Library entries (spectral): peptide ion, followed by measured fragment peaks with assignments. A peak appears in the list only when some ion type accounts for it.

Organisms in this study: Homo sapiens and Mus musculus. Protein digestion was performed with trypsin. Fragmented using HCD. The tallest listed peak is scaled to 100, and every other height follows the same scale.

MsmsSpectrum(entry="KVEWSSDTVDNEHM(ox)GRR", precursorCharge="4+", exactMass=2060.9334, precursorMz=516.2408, mzs=np.array([110.071,159.090,175.119,336.673,357.215,426.217,458.212,533.265,565.262,583.787,607.284,615.789,641.299,673.299,684.820,716.825,717.349,832.382,915.423,933.433]), intensities=np.array([19,19,65,26,34,100,64,88,89,62,23,47,46,54,29,32,22,51,29,31]), annotation=["imm. H","imm. W","y1","y5^2","b3","y7-CH4SO^2","y7^2","y9-CH4SO^2","y9^2","y10-CH4SO^2","y10-NH3^2","y10^2","y11-CH4SO^2","y11^2","y12-CH4SO^2","y12^2","b6","b7","y7","b8"])
Conf.: 99%

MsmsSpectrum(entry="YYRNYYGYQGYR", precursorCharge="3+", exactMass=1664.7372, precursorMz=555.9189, mzs=np.array([136.075,175.119,299.141,395.203,506.238,523.264,569.283,597.275,670.312,686.325,726.319,732.346,743.348,751.846,760.336,906.407,923.406,980.420]), intensities=np.array([100,12,6,21,9,24,5,7,6,14,4,12,37,8,20,7,9,18]), annotation=["imm. Y","y1","b4^2","y3","y4-NH3","y4","a4","b4","y10^2","y5","y6-NH3","a5","y6","y11^2","b5","y7","b6","b7"])
Conf.: 99%